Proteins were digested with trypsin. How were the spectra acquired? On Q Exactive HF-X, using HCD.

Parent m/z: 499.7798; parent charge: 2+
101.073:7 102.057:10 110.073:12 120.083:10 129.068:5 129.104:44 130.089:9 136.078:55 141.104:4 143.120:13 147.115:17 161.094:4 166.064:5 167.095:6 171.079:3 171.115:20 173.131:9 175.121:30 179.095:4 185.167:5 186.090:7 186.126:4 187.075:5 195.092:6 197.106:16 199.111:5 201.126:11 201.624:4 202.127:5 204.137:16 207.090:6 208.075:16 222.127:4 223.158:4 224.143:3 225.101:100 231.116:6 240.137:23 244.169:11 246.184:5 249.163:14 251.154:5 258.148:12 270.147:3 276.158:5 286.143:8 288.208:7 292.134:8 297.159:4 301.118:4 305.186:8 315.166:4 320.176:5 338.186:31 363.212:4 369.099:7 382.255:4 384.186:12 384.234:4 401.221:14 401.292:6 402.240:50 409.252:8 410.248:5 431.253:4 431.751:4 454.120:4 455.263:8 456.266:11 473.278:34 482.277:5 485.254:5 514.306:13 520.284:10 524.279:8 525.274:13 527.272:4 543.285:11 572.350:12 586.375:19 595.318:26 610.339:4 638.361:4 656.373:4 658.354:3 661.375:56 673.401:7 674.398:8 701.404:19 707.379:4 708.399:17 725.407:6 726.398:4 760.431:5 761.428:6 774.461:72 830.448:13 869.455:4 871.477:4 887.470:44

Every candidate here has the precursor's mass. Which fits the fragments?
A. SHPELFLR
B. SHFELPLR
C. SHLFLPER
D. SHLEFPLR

C

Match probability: 99%
Peak identities:
ion	m/z
y1+	175.121
y3+	401.221
y4+	514.306
y5+	661.375
y6+	774.461
y7++	456.266
b2+	225.101
b3+	338.186
b4+	485.254
b2-H2O+	207.090
b3-H2O+	320.176
a2+	197.106
Imm-E	102.057
Imm-H	110.073
Imm-F	120.083